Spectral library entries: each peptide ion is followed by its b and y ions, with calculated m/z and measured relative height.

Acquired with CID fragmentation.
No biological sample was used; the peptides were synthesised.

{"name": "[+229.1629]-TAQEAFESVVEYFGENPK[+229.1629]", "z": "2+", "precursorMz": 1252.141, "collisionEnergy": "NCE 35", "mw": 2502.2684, "ms2": {"376.28": [13, "y1+"], "402.26": [8, "b2+"], "473.33": [100, "y2+"], "530.31": [20, "b3+"], "587.37": [46, "y3+"], "659.36": [47, "b4+"], "716.41": [8, "y4+"], "730.39": [47, "b5+"], "773.44": [55, "y5+"], "877.46": [39, "b6+"], "920.50": [57, "y6+"], "1006.50": [79, "b7+"], "1083.57": [75, "y7+"], "1087.04": [4, "y17++"], "1093.54": [47, "b8+"], "1192.60": [43, "b9+"], "1212.61": [67, "y8+"], "1291.67": [69, "b10+"], "1311.68": [81, "y9+"], "1410.75": [24, "y10+"], "1420.72": [80, "b11+"], "1497.78": [66, "y11+"], "1583.78": [52, "b12+"], "1626.82": [36, "y12+"], "1730.85": [44, "b13+"], "1773.89": [32, "y13+"], "1787.87": [12, "b14+"], "1844.93": [31, "y14+"], "1916.91": [40, "b15+"], "1973.97": [9, "y15+"]}}

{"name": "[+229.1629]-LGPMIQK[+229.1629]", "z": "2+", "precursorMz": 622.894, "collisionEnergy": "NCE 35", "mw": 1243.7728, "ms2": {"343.25": [41, "b1+"], "376.28": [26, "y1+"], "400.28": [34, "b2+"], "451.77": [2, "y6++"], "497.33": [2, "b3+"], "504.33": [32, "y2+"], "617.42": [8, "y3+"], "628.37": [10, "b4+"], "741.45": [20, "b5+"], "748.46": [5, "y4+"], "845.51": [53, "y5+"], "869.51": [19, "b6+"], "902.53": [100, "y6+"]}}

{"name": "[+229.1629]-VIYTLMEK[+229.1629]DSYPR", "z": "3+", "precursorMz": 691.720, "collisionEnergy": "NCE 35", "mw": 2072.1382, "ms2": {"272.17": [2, "y2+"], "329.24": [7, "b1+"], "435.24": [2, "y3+"], "442.32": [5, "b2+"], "497.78": [7, "y6++"], "522.27": [55, "y4+"], "562.30": [1, "y7++"], "605.39": [4, "b3+"], "627.82": [3, "y8++"], "637.29": [2, "y5+"], "706.43": [4, "b4+"], "718.93": [5, "b8++"], "734.89": [3, "y10++"], "776.45": [100, "b9++"], "816.42": [10, "y11++"], "819.52": [11, "b5+"], "872.96": [21, "y12++"], "901.49": [12, "b11++"], "950.02": [5, "b12++"], "950.56": [8, "b6+"], "994.55": [1, "y6+"], "1079.60": [3, "b7+"], "1254.64": [1, "y8+"]}}

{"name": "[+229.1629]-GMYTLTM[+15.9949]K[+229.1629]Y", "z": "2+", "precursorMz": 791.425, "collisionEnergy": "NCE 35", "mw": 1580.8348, "ms2": {"287.19": [11, "b1+"], "394.21": [1, "y4++"], "418.23": [28, "b2+"], "450.76": [1, "y5++"], "539.34": [29, "y2+"], "581.30": [46, "b3+"], "582.81": [12, "y7++"], "648.33": [2, "y8++"], "682.34": [36, "b4+"], "686.37": [36, "y3+"], "700.89": [100, "b8++"], "795.43": [14, "b5+"], "896.47": [27, "b6+"], "900.51": [17, "y5+"], "1001.55": [37, "y6+"], "1043.51": [9, "b7+"], "1164.62": [23, "y7+"], "1295.66": [6, "y8+"]}}

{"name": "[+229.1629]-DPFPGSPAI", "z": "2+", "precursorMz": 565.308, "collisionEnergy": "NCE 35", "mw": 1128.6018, "ms2": {"300.19": [53, "y3+"], "345.20": [3, "b1+"], "387.22": [3, "y4+"], "442.25": [2, "b2+"], "444.25": [1, "y5+"], "541.30": [73, "y6+"], "589.32": [84, "b3+"], "686.37": [1, "b4+"], "743.39": [4, "b5+"], "785.42": [2, "y8+"], "830.42": [100, "b6+"], "998.51": [6, "b8+"]}}

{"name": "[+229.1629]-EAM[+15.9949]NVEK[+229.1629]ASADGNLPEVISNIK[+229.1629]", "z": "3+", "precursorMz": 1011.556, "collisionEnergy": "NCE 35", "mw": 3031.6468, "ms2": {"376.28": [12, "y1+"], "489.36": [4, "y2+"], "603.40": [8, "y3+"], "638.85": [4, "b7++"], "674.37": [4, "b8++"], "690.43": [25, "y4+"], "691.33": [12, "b4+"], "717.89": [4, "b9++"], "753.41": [4, "b10++"], "803.52": [21, "y5+"], "810.92": [100, "b11++"], "839.43": [4, "b12++"], "896.45": [42, "b13++"], "902.59": [8, "y6+"], "919.44": [4, "b6+"], "952.99": [54, "b14++"], "1057.61": [12, "y16++"], "1066.04": [12, "b16++"], "1115.57": [17, "b17++"], "1128.68": [92, "y8+"], "1172.12": [21, "b18++"], "1241.77": [8, "y9+"], "1272.65": [8, "b20++"], "1329.20": [17, "b21++"], "1337.73": [4, "y21++"], "1412.83": [50, "y11+"], "1685.93": [4, "y14+"]}}

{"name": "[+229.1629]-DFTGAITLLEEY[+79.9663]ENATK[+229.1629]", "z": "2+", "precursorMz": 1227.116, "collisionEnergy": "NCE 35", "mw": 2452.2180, "ms2": {"345.20": [2, "b1+"], "376.28": [43, "y1+"], "477.32": [9, "y2+"], "492.27": [21, "b2+"], "548.36": [12, "y3+"], "593.31": [18, "b3+"], "650.33": [10, "b4+"], "662.40": [20, "y4+"], "703.33": [11, "y9++"], "721.37": [55, "b5+"], "759.87": [9, "y10++"], "791.45": [19, "y5+"], "810.39": [5, "y11++"], "834.46": [52, "b6+"], "866.93": [10, "y12++"], "902.45": [10, "y13++"], "930.96": [3, "y14++"], "935.50": [55, "b7+"], "981.49": [21, "y15++"], "1034.48": [37, "y6+"], "1048.59": [46, "b8+"], "1055.02": [26, "y16++"], "1161.67": [76, "b9+"], "1163.52": [100, "y7+"], "1290.71": [33, "b10+"], "1292.56": [11, "y8+"], "1405.65": [46, "y9+"], "1419.76": [34, "b11+"], "1518.73": [26, "y10+"], "1619.78": [64, "y11+"], "1662.79": [11, "b12+"], "1732.86": [25, "y12+"], "1791.83": [18, "b13+"], "1803.90": [8, "y13+"], "1860.92": [8, "y14+"], "1905.87": [5, "b14+"], "1961.97": [12, "y15+"], "1976.91": [8, "b15+"]}}

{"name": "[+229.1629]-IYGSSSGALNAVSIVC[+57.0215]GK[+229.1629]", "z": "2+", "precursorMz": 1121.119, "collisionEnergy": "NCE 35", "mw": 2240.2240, "ms2": {"343.25": [12, "b1+"], "376.28": [18, "y1+"], "433.30": [18, "y2+"], "506.32": [15, "b2+"], "563.34": [15, "b3+"], "593.33": [53, "y3+"], "650.37": [15, "b4+"], "692.40": [53, "y4+"], "709.41": [6, "y12++"], "737.40": [24, "b5+"], "752.92": [3, "y13++"], "796.44": [6, "y14++"], "805.48": [21, "y5+"], "824.44": [15, "b6+"], "839.95": [6, "y15++"], "868.46": [3, "y16++"], "881.46": [15, "b7+"], "892.51": [100, "y6+"], "950.00": [12, "y17++"], "952.49": [41, "b8+"], "991.58": [41, "y7+"], "1062.62": [53, "y8+"], "1065.58": [59, "b9+"], "1176.66": [38, "y9+"], "1179.62": [29, "b10+"], "1250.66": [44, "b11+"], "1289.74": [26, "y10+"], "1349.73": [71, "b12+"], "1360.78": [9, "y11+"], "1417.80": [21, "y12+"], "1436.76": [24, "b13+"], "1504.84": [18, "y13+"], "1549.84": [18, "b14+"], "1591.87": [15, "y14+"], "1648.91": [35, "b15+"], "1678.90": [12, "y15+"], "1735.92": [24, "y16+"], "1808.94": [9, "b16+"], "1865.96": [6, "b17+"], "1898.98": [32, "y17+"]}}

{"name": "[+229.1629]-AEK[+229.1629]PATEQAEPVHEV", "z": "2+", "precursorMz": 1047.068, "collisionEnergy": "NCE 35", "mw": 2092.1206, "ms2": {"301.21": [1, "b1+"], "384.19": [13, "y3+"], "430.25": [4, "b2+"], "483.26": [2, "y4+"], "580.31": [27, "y5+"], "593.35": [3, "b7++"], "657.38": [12, "b8++"], "692.90": [14, "b9++"], "709.35": [1, "y6+"], "757.42": [43, "b10++"], "780.39": [3, "y7+"], "787.51": [26, "b3+"], "805.94": [22, "b11++"], "832.45": [5, "y13++"], "855.48": [45, "b12++"], "884.56": [2, "b4+"], "896.97": [3, "y14++"], "908.45": [3, "y8+"], "924.01": [78, "b13++"], "955.60": [9, "b5+"], "988.53": [100, "b14++"], "1056.65": [2, "b6+"], "1138.54": [4, "y10+"], "1185.69": [11, "b7+"], "1306.63": [13, "y12+"], "1313.75": [11, "b8+"], "1384.78": [15, "b9+"], "1513.83": [80, "b10+"], "1663.89": [4, "y13+"], "1709.95": [16, "b12+"], "1792.93": [1, "y14+"]}}

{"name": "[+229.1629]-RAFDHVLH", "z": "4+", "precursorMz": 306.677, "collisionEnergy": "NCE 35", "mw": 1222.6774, "ms2": {"156.08": [36, "y1+"], "184.62": [9, "y3++"], "193.64": [3, "b1++"], "229.16": [4, "b2++"], "253.15": [22, "y4++"], "269.16": [28, "y2+"], "280.15": [100, "y7+++"], "286.16": [35, "b5+++"], "319.18": [2, "b6+++"], "356.88": [5, "b7+++"], "360.21": [91, "b4++"], "368.23": [27, "y3+"], "384.20": [2, "y6++"], "419.71": [63, "y7++"], "428.73": [64, "b5++"], "478.27": [4, "b6++"]}}

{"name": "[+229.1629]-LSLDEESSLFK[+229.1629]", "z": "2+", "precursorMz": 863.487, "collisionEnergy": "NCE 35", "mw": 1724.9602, "ms2": {"343.25": [17, "b1+"], "376.28": [23, "y1+"], "430.29": [17, "b2+"], "523.34": [28, "y2+"], "543.37": [9, "b3+"], "636.43": [13, "y3+"], "658.40": [100, "b4+"], "723.46": [18, "y4+"], "787.44": [25, "b5+"], "810.49": [37, "y5+"], "916.48": [29, "b6+"], "939.53": [23, "y6+"], "1003.51": [12, "b7+"], "1068.58": [81, "y7+"], "1090.55": [11, "b8+"], "1183.60": [27, "y8+"], "1203.63": [14, "b9+"], "1296.69": [13, "y9+"], "1350.70": [18, "b10+"], "1383.72": [35, "y10+"]}}

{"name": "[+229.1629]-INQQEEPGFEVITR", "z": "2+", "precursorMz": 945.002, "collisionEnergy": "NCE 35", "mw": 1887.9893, "ms2": {"343.25": [10, "b1+"], "389.25": [3, "y3+"], "457.30": [9, "b2+"], "488.32": [17, "y4+"], "585.36": [11, "b3+"], "617.36": [4, "y5+"], "713.41": [16, "b4+"], "764.43": [3, "y6+"], "821.45": [5, "y7+"], "842.46": [45, "b5+"], "918.50": [100, "y8+"], "971.50": [79, "b6+"], "1047.55": [24, "y9+"], "1068.55": [2, "b7+"], "1125.57": [4, "b8+"], "1176.59": [15, "y10+"], "1272.64": [5, "b9+"], "1304.65": [10, "y11+"], "1401.68": [17, "b10+"], "1432.71": [5, "y12+"], "1500.75": [8, "b11+"], "1546.75": [33, "y13+"], "1613.84": [6, "b12+"], "1714.88": [7, "b13+"]}}

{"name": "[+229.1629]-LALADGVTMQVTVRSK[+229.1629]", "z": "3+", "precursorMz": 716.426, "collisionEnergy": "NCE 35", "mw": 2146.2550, "ms2": {"343.25": [41, "b1+"], "359.74": [3, "y4++"], "376.28": [26, "y1+"], "410.27": [6, "y5++"], "414.29": [43, "b2+"], "459.80": [4, "y6++"], "463.31": [26, "y2+"], "523.83": [9, "y7++"], "527.38": [40, "b3+"], "589.35": [12, "y8++"], "598.41": [29, "b4+"], "619.41": [15, "y3+"], "639.87": [47, "y9++"], "689.41": [25, "y10++"], "718.48": [12, "y4+"], "770.46": [21, "b6+"], "775.43": [40, "y12++"], "810.95": [60, "y13++"], "819.52": [21, "y5+"], "842.98": [24, "b14++"], "867.49": [59, "y14++"], "869.53": [34, "b7+"], "886.50": [10, "b15++"], "903.01": [100, "y15++"], "918.59": [16, "y6+"], "970.58": [16, "b8+"], "1046.65": [10, "y7+"], "1101.62": [3, "b9+"], "1177.69": [4, "y8+"], "1229.68": [4, "b10+"], "1278.74": [19, "y9+"], "1328.74": [3, "b11+"], "1434.83": [3, "y11+"], "1528.86": [1, "b13+"], "1620.89": [1, "y13+"]}}